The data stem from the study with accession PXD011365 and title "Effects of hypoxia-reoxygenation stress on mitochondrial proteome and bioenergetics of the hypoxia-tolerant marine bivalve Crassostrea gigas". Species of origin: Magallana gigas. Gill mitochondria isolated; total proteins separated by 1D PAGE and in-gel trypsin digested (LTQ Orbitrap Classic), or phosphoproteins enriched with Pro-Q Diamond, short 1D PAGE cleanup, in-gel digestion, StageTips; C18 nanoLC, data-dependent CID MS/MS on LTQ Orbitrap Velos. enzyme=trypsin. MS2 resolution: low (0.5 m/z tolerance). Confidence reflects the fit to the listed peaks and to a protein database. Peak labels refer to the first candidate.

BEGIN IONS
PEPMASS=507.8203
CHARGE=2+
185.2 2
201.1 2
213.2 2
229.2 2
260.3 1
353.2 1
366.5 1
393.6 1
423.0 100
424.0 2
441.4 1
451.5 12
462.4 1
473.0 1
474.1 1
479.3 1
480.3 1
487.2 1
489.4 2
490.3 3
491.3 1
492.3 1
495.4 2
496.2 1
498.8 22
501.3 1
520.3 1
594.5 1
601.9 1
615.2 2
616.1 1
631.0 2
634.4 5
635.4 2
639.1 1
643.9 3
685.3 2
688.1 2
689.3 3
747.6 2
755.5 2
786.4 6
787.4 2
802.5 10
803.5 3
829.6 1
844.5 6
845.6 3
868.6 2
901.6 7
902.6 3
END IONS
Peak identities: [(634.4, "y5"), (844.5, "y7"), (423.0, "y7++"), (901.6, "y8"), (451.5, "y8++"), (495.4, "b5"), (868.6, "b8"), (498.8, "precursor-H2O++"), (635.4, "y5 13C"), (845.6, "y7 13C"), (902.6, "y8 13C")]
ID: IGPINFLIK
P(correct): 99%
Calculated mass: 1013.6274 Da
Mass error: -1.3 ppm
Explained intensity: 67%
Backbone bonds with an ion: 5 of 8
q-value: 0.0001